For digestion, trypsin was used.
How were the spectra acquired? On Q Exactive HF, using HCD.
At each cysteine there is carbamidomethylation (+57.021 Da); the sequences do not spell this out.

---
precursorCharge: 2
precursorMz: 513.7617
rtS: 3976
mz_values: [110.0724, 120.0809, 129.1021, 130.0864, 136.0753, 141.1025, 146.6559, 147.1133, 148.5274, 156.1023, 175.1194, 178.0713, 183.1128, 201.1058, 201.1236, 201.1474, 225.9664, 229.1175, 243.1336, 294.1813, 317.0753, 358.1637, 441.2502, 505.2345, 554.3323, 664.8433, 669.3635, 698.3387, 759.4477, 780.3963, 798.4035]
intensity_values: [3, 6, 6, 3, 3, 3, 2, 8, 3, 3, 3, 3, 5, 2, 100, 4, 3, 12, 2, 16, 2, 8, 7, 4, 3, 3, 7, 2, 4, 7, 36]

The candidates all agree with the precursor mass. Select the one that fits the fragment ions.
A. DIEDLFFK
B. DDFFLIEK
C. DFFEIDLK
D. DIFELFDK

(A)
b and y ion matches: 8 for A, 1 for B, 1 for C and 4 for D.

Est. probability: 99%
Peak assignments:
147.1133,y1
294.1813,y2
441.2502,y3
554.3323,y4
669.3635,y5
798.4035,y6
229.1175,b2
358.1637,b3
129.1021,y1-H2O
130.0864,y1-NH3
780.3963,y6-H2O
201.1236,a2
243.1336,internal IE
120.0809,imm(F)